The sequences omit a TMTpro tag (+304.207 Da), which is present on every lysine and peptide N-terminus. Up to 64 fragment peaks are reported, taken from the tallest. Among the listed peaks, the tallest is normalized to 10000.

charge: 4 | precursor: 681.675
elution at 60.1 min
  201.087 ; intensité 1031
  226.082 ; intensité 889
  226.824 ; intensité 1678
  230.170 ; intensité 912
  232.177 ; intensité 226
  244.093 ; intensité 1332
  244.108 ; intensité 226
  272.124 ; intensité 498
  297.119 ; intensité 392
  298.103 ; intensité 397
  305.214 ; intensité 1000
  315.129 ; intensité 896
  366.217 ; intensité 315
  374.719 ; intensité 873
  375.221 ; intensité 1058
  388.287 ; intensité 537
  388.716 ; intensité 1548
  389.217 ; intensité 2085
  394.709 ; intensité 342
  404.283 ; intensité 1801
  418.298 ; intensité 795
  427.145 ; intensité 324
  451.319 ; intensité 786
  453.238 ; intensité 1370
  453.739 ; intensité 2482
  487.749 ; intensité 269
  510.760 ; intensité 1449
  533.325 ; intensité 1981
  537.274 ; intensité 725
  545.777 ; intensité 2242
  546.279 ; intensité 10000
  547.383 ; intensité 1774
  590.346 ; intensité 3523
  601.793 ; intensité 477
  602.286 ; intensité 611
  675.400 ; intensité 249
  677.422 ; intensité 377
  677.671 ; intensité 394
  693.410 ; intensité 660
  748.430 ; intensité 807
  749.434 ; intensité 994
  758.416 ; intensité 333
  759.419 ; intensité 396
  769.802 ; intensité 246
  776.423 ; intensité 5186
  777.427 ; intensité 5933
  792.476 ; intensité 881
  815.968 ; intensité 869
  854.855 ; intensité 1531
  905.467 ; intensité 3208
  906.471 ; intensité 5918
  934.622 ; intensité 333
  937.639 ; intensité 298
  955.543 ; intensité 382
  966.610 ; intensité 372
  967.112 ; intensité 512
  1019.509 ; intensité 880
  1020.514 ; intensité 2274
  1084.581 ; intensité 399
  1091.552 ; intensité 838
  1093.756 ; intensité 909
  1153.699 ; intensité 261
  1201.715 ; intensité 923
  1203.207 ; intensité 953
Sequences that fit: {"LSTSVYENKPLKK": "90%"}
Mods: only the fixed ones | Chemical formula: C100[13C]28H215N21[15N]8O33 | Calculated monoisotopic mass: 2722.6739 Da | Intensity explained: 13% | Bonds covered: 7 of 12 | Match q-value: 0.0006 | Source protein: Endonuclease/exonuclease/phosphatase domain-containing protein (Bd2555, Q6MK57) | Protein positions: 42-54 | Observed mass: 2722.671 Da | Order not shown by the fragments: S2-S4, N8-K9, P10-K12
Peak assignments: intact tag (305.214), b1 (418.298), y1 (451.319), y4^2+ (547.383), b4-H2O (675.400), parent-NH3^4+ (677.422), parent-NH3^4+ isotope (677.671), b4 (693.410), b5 (792.476), b9^2+ (815.968), b6 (955.543), y8^2+ (966.610), y8^2+ isotope (967.112), b7 (1084.581), y4 (1093.756), y12^2+ (1153.699)

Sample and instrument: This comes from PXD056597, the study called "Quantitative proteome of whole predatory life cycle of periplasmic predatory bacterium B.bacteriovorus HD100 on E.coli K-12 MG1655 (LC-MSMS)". The sample was sourced from Bdellovibrio bacteriovorus HD100. Experimental condition: strain: HD100 and K-12 MG1655; material: cell pellet; genotype: wild type; medium: Ca/HEPES buffer. Proteolytic enzyme: trypsin. Data were collected on Orbitrap Fusion Lumos.